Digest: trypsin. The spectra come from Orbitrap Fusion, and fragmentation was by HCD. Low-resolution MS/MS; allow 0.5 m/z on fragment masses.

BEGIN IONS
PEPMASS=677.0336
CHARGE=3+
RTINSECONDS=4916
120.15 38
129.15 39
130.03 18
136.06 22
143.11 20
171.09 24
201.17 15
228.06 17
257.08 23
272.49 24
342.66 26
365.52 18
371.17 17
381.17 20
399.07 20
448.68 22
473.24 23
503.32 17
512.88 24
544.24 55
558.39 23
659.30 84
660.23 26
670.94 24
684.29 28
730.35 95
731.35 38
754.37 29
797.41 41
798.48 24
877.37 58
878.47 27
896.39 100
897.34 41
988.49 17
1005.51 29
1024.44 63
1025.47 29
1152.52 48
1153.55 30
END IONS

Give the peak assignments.
473.24 is y4, 544.24 is y5 +A, 659.30 is y6 +D, 730.35 is y7 +A, 877.37 is y8 +F, 1005.51 is y9 +Q, 503.32 is y9 2+, 399.07 is b4, 684.29 is b6 +ER, 342.66 is b6 2+, 797.41 is b7 +L, 896.39 is b8 +V, 448.68 is b8 2+, 1024.44 is b9 +Q, 512.88 is b9 2+, 1152.52 is b10 +Q, 988.49 is y9-NH3, 558.39 is y10-H2O 2+, 381.17 is b4-H2O, 371.17 is a4, 670.94 is precursor-H2O 3+, 120.15 is imm(F), 660.23 is y6 isotope, 731.35 is y7 isotope, 798.48 is b7 isotope, 878.47 is y8 isotope, 897.34 is b8 isotope, 1025.47 is b9 isotope, 1153.55 is b10 isotope

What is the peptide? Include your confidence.
[-17.0265]-QTSVERLVQQFADAGIRK
Confidence in the match: almost certain, 99%